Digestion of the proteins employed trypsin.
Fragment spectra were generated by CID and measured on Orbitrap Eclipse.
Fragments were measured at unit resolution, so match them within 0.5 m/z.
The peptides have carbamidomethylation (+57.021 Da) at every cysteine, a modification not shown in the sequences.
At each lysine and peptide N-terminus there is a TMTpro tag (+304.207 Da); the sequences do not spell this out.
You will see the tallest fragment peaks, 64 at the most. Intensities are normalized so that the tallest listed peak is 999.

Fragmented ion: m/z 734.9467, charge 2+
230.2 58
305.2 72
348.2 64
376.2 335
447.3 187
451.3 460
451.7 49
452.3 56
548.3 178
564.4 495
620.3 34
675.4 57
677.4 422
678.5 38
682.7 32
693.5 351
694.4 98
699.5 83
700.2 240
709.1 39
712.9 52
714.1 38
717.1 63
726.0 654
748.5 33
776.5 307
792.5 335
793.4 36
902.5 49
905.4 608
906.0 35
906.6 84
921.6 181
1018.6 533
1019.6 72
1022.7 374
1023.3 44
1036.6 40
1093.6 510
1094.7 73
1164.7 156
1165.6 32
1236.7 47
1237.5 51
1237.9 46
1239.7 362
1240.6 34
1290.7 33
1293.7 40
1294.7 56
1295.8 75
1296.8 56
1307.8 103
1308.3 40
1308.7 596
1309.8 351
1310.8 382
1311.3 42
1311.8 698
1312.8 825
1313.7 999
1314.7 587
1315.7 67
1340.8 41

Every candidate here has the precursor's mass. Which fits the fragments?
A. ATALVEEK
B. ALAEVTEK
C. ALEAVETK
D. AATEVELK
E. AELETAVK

Answer: D (AATEVELK). A count of matched b and y ions gives 7 for A, 4 for B, 4 for C, 14 for D and 4 for E.

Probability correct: 0.99
Fragment matches: a1 at 348.2; b1 at 376.2; b2 at 447.3; y1 at 451.3; b3 at 548.3; y2 at 564.4; y3-H2O at 675.4; b4 at 677.4; b4 M+1 at 678.5; y3 at 693.5; y3 M+1 at 694.4; parent-H2O^2 at 726.0; a5 at 748.5; b5 at 776.5; y4 at 792.5; y4 M+1 at 793.4; b6 at 905.4; y5 at 921.6; b7 at 1018.6; b7 M+1 at 1019.6; y6 at 1022.7; y7 at 1093.6; y7 M+1 at 1094.7